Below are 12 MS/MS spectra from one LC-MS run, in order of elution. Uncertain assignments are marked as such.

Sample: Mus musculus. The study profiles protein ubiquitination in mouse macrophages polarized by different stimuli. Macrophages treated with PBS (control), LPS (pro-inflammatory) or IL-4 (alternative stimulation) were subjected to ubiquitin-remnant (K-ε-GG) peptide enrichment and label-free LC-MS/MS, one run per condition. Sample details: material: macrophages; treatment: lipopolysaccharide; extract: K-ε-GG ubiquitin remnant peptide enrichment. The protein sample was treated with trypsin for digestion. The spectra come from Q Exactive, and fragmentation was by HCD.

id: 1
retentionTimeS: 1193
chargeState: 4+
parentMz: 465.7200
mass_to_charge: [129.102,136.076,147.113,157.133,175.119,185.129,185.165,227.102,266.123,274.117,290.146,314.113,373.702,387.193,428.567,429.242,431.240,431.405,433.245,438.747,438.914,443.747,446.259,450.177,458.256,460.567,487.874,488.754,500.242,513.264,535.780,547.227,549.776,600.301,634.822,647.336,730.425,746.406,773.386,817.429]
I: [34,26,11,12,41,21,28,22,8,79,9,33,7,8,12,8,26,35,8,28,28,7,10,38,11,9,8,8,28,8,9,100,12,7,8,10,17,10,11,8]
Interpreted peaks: y1 +R at 175.119 | y2 +D at 290.146 | y3 +C(+57.02) at 450.177 | y4 +P at 547.227 | y4²⁺ at 274.117 | b2 +HQ at 266.123 | b5 +HK(+114.04)Q at 773.386 | b5²⁺ at 387.193 | b7²⁺ +PE at 500.242 | b8²⁺ +V at 549.776 | b9²⁺ +T at 600.301 | int. PE at 227.102
Match: HQHK(+114.04)QPEVTNPC(+57.02)DR [secure]
PTMs: a diglycine remnant of ubiquitin on K4 and carbamidomethylation on C12; Formula: C75H118N28O26S; Intensity explained: 45%; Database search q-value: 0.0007; Stretches of unproven order: H1-Q2, H3-Q5, P6-E7

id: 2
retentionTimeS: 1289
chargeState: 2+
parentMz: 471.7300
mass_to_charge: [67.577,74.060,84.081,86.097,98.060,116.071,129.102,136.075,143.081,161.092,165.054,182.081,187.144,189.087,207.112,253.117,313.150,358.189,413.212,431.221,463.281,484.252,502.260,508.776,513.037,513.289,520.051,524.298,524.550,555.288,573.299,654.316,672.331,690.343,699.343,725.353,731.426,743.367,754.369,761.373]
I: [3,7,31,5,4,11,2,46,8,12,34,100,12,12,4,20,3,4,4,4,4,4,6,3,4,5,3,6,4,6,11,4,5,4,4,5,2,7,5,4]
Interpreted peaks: y1 +Y at 182.081 | y2 +A at 253.117 | y6 at 754.369 | b2 +ST at 189.087 | b3 +K(+114.04) at 431.221 | b6 +TGT at 690.343 | b7 +A at 761.373 | b3-H2O at 413.212 | b6-H2O at 672.331 | b7-H2O at 743.367 | a2 at 161.092 | int. TK(+114.04)TG at 502.260 | Imm-T at 74.060 | Imm-Y at 136.075
Match: STK(+114.04)TGTAY [secure]
PTMs: a diglycine remnant of ubiquitin on K3; Formula: C39H63N11O16; Intensity explained: 56%; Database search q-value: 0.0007; Stretches of unproven order: S1-T2, T4-T6

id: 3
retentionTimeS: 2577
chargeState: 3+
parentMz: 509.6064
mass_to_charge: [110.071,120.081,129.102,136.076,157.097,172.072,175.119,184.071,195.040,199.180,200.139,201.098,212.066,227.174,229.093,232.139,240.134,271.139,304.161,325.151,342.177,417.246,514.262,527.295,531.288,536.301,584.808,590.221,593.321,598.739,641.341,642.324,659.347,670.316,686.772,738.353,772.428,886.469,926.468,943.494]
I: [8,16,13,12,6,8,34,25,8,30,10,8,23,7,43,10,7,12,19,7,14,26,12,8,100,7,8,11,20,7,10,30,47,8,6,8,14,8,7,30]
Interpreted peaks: y1 +R at 175.119 | y2 +E at 304.161 | y3 +L at 417.246 | y4 +N at 531.288 | y5 +Q at 659.347 | y6 +L at 772.428 | y7 +N at 886.469 | y8 +G at 943.494 | y9²⁺ +K(+114.04) at 593.321 | b2 +NN at 229.093 | b3 +L at 342.177 | b5 +K(+114.04)G at 641.341 | y4-NH3 at 514.262 | y5-NH3 at 642.324 | y8-NH3 at 926.468 | y9-NH3²⁺ at 584.808 | b2-NH3 at 212.066 | b3-NH3 at 325.151 | b6-NH3 at 738.353 | a2 at 201.098 | int. GN at 172.072 | int. NLK(+114.04)G at 527.295
Match: NNLK(+114.04)GNLQNLER [secure]
PTMs: a diglycine remnant of ubiquitin on K4; Formula: C62H107N23O22; Intensity explained: 70%; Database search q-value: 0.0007; Stretches of unproven order: none

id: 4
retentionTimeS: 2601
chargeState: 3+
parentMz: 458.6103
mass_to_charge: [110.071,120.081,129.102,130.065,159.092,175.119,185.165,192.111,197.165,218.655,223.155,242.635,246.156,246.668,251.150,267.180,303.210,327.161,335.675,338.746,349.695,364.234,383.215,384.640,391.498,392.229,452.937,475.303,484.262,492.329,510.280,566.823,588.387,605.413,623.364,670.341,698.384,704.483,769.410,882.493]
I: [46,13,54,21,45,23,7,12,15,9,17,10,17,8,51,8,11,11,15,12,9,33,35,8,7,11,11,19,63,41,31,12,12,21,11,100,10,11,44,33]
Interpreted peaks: y1 +R at 175.119 | y2 +A at 246.156 | y3 +H at 383.215 | y3²⁺ at 192.111 | y4 +T at 484.262 | y4²⁺ at 242.635 | y5 +W at 670.341 | y5²⁺ at 335.675 | y6 +V at 769.410 | y7 +L at 882.493 | y8²⁺ +H at 510.280 | y9²⁺ +L at 566.823 | y10²⁺ +L at 623.364 | b4 at 492.329 | b4²⁺ at 246.668 | b5 +L at 605.413 | b5²⁺ at 303.210 | b6 +V at 704.483 | y5-NH3²⁺ at 327.161 | b4-NH3 at 475.303 | b5-NH3 at 588.387 | p-NH3³⁺ at 452.937 | int. LH-CO at 223.155 | int. LH at 251.150 | int. LLH at 364.234 | Imm-H at 110.071 | Imm-W at 159.092
Match: KLLHLVWTHAR [secure]
PTMs: none; Formula: C65H104N20O13; Intensity explained: 80%; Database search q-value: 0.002; Stretches of unproven order: none

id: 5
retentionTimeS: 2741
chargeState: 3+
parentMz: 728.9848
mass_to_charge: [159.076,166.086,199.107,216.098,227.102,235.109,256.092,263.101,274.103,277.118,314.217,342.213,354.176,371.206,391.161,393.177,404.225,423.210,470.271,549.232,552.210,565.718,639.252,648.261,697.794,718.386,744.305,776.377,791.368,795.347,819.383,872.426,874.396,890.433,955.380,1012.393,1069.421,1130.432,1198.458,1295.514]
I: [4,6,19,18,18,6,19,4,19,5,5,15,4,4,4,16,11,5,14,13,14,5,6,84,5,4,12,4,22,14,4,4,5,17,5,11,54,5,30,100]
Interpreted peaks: y1 +F at 166.086 | y4 +PC(+57.02)E at 552.210 | y6 +SR at 795.347 | y7 +C(+57.02) at 955.380 | y8 +G at 1012.393 | y9 +G at 1069.421 | y10 +E at 1198.458 | y11 +P at 1295.514 | y11²⁺ at 648.261 | y12²⁺ +V at 697.794 | b2 +AS at 159.076 | b3 +D at 274.103 | b5 +FQ at 549.232 | b6 +K(+114.04) at 791.368 | b7 +V at 890.433 | y2-H2O at 277.118 | y11-H2O²⁺ at 639.252 | b3-H2O at 256.092 | b7-H2O at 872.426 | int. PE-CO at 199.107 | int. PE at 227.102 | int. DF-CO at 235.109 | int. DF at 263.101 | int. K(+114.04)V-CO at 314.217 | int. K(+114.04)V at 342.213 | int. QK(+114.04) at 371.206 | int. DFQ at 391.161 | int. QK(+114.04)V at 470.271
Match: ASDFQK(+114.04)VPEGGC(+57.02)SRPC(+57.02)EF [secure]
PTMs: a diglycine remnant of ubiquitin on K6, carbamidomethylation on C12 and carbamidomethylation on C16; Formula: C91H137N27O32S2; Intensity explained: 85%; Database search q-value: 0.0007; Stretches of unproven order: A1-S2, F4-Q5, S13-R14, P15-E17

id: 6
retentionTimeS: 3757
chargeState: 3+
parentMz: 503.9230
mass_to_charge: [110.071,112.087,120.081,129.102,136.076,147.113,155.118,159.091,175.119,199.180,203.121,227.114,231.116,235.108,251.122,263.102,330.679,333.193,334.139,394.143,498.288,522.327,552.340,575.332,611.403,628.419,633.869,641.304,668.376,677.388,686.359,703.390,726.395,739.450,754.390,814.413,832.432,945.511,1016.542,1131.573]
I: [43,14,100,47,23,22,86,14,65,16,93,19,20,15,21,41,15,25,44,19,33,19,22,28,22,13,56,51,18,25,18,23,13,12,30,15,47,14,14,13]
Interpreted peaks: y1 +K at 147.113 | y2 +W at 333.193 | y3 +K(+114.04) at 575.332 | y4 +Q at 703.390 | y5 +E at 832.432 | y6 +L at 945.511 | y7 +A at 1016.542 | y8 +D at 1131.573 | b2 +VM at 231.116 | y1-H2O at 129.102 | y4-NH3 at 686.359 | y5-H2O at 814.413 | a2 at 203.121 | int. FDA at 334.139 | int. MFD at 394.143 | Imm-F at 120.081 | Imm-W at 159.091
Match: VMFDALEQK(+114.04)WK with an M+1 precursor [secure]
PTMs: a diglycine remnant of ubiquitin on K9; Formula: C69H105N17O19S; Intensity explained: 45%; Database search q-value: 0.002; Stretches of unproven order: V1-M2

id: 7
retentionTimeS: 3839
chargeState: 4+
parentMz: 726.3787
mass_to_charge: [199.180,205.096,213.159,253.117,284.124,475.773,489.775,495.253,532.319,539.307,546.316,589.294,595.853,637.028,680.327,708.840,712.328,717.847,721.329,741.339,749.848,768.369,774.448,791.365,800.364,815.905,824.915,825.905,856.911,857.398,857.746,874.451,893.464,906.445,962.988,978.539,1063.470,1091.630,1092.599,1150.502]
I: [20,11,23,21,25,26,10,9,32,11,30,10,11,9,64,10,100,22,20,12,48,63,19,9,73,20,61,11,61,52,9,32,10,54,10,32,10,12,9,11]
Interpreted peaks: y12²⁺ at 721.329 | y13²⁺ +G at 749.848 | y14²⁺ +T at 800.364 | y15²⁺ +L at 856.911 | y16²⁺ +V at 906.445 | y17²⁺ +I at 962.988 | b2 +GF at 205.096 | b9 at 978.539 | b9²⁺ at 489.775 | b10 +I at 1091.630 | b10²⁺ at 546.316 | b11²⁺ +V at 595.853 | y12-H2O²⁺ at 712.328 | y13-NH3²⁺ at 741.339 | y14-H2O²⁺ at 791.365 | int. VI at 213.159
Match: GFFKKGDVVIVLTGW(+31.99)RPGSGFTNTMR [outside chance]

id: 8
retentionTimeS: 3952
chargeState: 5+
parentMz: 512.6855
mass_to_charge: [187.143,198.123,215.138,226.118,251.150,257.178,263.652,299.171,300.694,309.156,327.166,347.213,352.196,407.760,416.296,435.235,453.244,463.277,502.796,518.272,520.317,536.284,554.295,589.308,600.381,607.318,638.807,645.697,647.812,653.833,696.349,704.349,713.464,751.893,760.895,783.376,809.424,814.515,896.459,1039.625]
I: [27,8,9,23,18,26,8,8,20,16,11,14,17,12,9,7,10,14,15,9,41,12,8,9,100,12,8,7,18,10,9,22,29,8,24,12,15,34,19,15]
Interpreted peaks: y3 +LKR at 416.296 | y4²⁺ +P at 257.178 | y5 +S at 600.381 | y5²⁺ at 300.694 | y6 +L at 713.464 | y7 +T at 814.515 | y7²⁺ at 407.760 | y9 +PQ at 1039.625 | y9²⁺ at 520.317 | y9³⁺ at 347.213 | y16³⁺ at 645.697 | b2 +TL at 215.138 | b3 +H at 352.196 | b4 +T at 453.244 | b5 +T at 554.295 | b11²⁺ at 647.812 | b12²⁺ +L at 704.349 | b13²⁺ +I at 760.895 | b14²⁺ +P at 809.424 | y8-NH3²⁺ at 463.277 | b4-H2O at 435.235 | b5-H2O at 536.284 | b6-H2O at 607.318 | b11-H2O²⁺ at 638.807 | b13-H2O²⁺ at 751.893 | a2 at 187.143 | int. PQ-CO at 198.123 | int. PQ at 226.118 | int. LH at 251.150 | int. PQT-H2O at 309.156 | int. PQT at 327.166
Match: TLHTTASNW(+31.99)LHLIPQTLSPLKR [favoured]

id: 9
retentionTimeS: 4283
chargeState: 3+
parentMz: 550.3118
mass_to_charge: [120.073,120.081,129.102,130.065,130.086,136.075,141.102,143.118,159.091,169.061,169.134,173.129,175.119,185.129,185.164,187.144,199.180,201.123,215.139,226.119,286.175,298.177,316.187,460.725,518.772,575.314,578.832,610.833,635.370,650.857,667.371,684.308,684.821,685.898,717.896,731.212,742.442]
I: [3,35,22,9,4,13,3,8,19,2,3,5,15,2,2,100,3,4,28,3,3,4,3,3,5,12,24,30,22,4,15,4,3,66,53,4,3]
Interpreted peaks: y1 +R at 175.119 | y7²⁺ at 518.772 | y8²⁺ +L at 575.314 | y9²⁺ +A at 610.833 | y10²⁺ +L at 667.371 | y11²⁺ +T at 717.896 | b2 +TL at 215.139 | b3 +T at 316.187 | y6-NH3²⁺ at 460.725 | y9-CH4SO²⁺ at 578.832 | y11-CH4SO²⁺ at 685.898 | b3-H2O at 298.177 | a2 at 187.144 | int. LA at 185.129 | int. TLA at 286.175 | Imm-W at 159.091
Match: TLTLALVW(+31.99)QLM(+15.99)RR [probable]
PTMs: dioxidation on W8 and oxidation on M11; Formula: C73H125N21O20S; Intensity explained: 70%; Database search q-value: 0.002; Stretches of unproven order: T1-L2, V7-R12

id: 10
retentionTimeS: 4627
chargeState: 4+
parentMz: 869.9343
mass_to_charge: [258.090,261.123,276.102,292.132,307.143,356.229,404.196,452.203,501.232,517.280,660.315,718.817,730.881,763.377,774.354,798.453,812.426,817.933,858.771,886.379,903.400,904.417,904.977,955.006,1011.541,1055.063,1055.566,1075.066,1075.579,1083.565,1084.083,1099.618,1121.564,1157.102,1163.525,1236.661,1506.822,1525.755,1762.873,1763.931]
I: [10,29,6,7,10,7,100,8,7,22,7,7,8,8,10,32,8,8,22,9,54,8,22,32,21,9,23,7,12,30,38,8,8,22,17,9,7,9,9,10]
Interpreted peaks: y2 +C(+57.02)K at 307.143 | y3 +P at 404.196 | y4 +L at 517.280 | y7 +PLA at 798.453 | y10 +SIT at 1099.618 | y11 +H at 1236.661 | y14²⁺ +VC(+57.02)Q at 812.426 | y17²⁺ +TAL at 955.006 | y18²⁺ +L at 1011.541 | y19²⁺ +S at 1055.063 | y20²⁺ +G at 1083.565 | y21²⁺ +F at 1157.102 | b2 +LK(+114.04) at 356.229 | b5 +GC(+57.02)S at 660.315 | b6 +N at 774.354 | b7 +E at 903.400 | b7²⁺ at 452.203 | b9 +PY at 1163.525 | y20-NH3²⁺ at 1075.066 | b7-NH3 at 886.379 | b12-H2O²⁺ at 718.817 | int. PC(+57.02) at 258.090 | int. PY at 261.123 | y19²⁺ iso1 at 1055.566
Match: LK(+114.04)GC(+57.02)SNEPYFGSLTALVC(+57.02)QHSITPLALPC(+57.02)K with an M+1 precursor [secure]
PTMs: a diglycine remnant of ubiquitin on K2, carbamidomethylation on C4, carbamidomethylation on C18 and carbamidomethylation on C29; Formula: C152H243N41O46S3; Intensity explained: 72%; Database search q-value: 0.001; Stretches of unproven order: L1-K2, G3-S5, P8-Y9, T14-L16, V17-Q19, S21-T23, P24-A26, C29-K30

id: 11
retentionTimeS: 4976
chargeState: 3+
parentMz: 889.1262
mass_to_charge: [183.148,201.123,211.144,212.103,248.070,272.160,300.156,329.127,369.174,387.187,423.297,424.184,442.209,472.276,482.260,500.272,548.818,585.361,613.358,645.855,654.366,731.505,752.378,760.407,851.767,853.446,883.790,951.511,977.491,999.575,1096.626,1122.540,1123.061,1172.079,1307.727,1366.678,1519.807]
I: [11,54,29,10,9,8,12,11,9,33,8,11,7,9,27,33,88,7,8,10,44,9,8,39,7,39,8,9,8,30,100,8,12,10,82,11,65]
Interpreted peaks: y7 at 999.575 | y8 +P at 1096.626 | y8²⁺ at 548.818 | y10 +PN at 1307.727 | y10²⁺ at 654.366 | y12 +PD at 1519.807 | y12²⁺ at 760.407 | y13²⁺ +W at 853.446 | b2 +SL at 201.123 | b3 +A at 272.160 | b4 +D at 387.187 | b5 +L at 500.272 | b6 +I at 613.358 | y10-NH3²⁺ at 645.855 | b4-H2O at 369.174 | b5-H2O at 482.260 | a5 at 472.276 | a6 at 585.361 | int. PN at 212.103 | int. SC(+57.02) at 248.070 | int. LAD at 300.156 | int. PDPN at 424.184
Match: SLADLIVSC(+57.02)WPDPNPPVC(+57.02)K(+114.04)ILR with an M+1 precursor [probable]
PTMs: carbamidomethylation on C9, carbamidomethylation on C18 and a diglycine remnant of ubiquitin on K19; Formula: C118H190N32O34S2; Intensity explained: 82%; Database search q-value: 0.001; Stretches of unproven order: S1-L2, V7-C9, P11-D12, P13-N14, P16-R22

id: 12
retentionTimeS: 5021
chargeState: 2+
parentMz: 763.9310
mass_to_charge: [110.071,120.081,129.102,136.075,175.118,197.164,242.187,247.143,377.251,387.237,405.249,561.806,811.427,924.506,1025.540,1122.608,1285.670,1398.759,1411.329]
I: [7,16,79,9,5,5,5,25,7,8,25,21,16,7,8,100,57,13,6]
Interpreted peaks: y1 +R at 175.118 | y5 at 811.427 | y6 +I at 924.506 | y7 +T at 1025.540 | y8 +P at 1122.608 | y8²⁺ at 561.806 | y9 +Y at 1285.670 | y10 +I at 1398.759 | b2 +KI at 242.187 | b3 +Y at 405.249 | b3-H2O at 387.237 | a3 at 377.251 | Imm-F at 120.081 | Imm-Y at 136.075
Match: KIYPTIW(+3.99)WLFR [uncertain]; alternatively KIYPTIWW(+3.99)LFR [uncertain]
Positional isomers that this scan does not fully resolve.